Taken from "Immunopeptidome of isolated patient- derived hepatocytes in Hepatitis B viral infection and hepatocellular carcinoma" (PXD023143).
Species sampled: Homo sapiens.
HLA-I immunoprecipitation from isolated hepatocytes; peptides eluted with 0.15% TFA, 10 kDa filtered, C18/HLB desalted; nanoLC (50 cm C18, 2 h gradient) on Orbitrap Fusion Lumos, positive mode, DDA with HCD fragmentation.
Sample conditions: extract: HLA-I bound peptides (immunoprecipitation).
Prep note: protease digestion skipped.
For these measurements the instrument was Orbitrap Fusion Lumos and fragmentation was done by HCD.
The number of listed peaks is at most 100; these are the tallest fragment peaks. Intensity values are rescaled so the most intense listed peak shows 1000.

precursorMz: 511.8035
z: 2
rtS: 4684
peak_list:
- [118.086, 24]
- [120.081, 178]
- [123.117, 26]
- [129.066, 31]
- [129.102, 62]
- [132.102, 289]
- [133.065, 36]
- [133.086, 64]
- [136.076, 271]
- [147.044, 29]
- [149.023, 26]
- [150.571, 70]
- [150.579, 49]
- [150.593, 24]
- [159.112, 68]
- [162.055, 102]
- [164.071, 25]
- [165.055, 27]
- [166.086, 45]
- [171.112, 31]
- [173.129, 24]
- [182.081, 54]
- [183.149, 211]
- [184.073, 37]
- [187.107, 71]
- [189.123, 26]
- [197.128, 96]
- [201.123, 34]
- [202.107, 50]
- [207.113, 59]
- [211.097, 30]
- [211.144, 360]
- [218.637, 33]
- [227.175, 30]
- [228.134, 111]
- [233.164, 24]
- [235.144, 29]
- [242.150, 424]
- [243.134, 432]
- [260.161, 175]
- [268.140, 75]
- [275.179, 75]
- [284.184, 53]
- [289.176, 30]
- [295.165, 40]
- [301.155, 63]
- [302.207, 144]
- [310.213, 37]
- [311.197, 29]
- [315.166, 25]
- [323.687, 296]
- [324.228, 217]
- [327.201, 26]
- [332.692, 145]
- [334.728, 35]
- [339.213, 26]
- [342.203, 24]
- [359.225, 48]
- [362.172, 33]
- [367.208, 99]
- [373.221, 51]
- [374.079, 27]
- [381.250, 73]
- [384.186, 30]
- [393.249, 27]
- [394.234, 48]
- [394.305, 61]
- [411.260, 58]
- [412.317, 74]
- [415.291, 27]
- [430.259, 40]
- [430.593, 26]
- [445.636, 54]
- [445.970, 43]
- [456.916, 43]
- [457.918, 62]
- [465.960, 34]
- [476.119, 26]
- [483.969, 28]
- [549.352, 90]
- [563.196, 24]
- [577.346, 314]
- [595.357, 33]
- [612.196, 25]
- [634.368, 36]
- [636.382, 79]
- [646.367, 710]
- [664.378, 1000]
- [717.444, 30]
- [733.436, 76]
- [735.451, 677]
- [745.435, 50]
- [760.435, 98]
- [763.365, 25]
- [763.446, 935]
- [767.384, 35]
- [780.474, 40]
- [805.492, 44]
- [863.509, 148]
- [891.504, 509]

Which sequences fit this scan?
(pyro)-QRVPLSVQL
Est. probability: 99%

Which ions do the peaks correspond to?
b6 = 664.378, b7 = 763.446, b6-H2O = 646.367, a7 = 735.451, b8 = 891.504, y2-NH3 = 243.134, y2-H2O = 242.150, internal PL = 211.144, b5 = 577.346, b6-H2O(2+) = 323.687, y1 = 132.102, internal PL-CO = 183.149, y2 = 260.161, a8 = 863.509, b6(2+) = 332.692, internal VQ = 228.134, b3 = 367.208, internal VP = 197.128, a5 = 549.352, a6 = 636.382, b2 = 268.140, internal SV = 187.107, internal SV-CO = 159.112, b7-H2O(2+) = 373.221, b7-H2O = 745.435, y3 = 359.225, internal VPL = 310.213, internal LS = 201.123, b5(2+) = 289.176, a3 = 339.213, internal SVQ = 315.166, internal LS-CO = 173.129, y3-NH3 = 342.203

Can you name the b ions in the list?
b2, b3, b5, b6, b7 and b8.

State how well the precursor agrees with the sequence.
The error is +0.4 ppm, given a calculated m/z of 511.8033.

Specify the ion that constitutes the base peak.
The ion observed at m/z 664.378 is b6. It represents the first 6 residues (QRVPLS), charge 1+.

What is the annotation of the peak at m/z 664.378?
At m/z 664.378 the ion is b6, which denotes the first 6 residues (QRVPLS), charge 1+.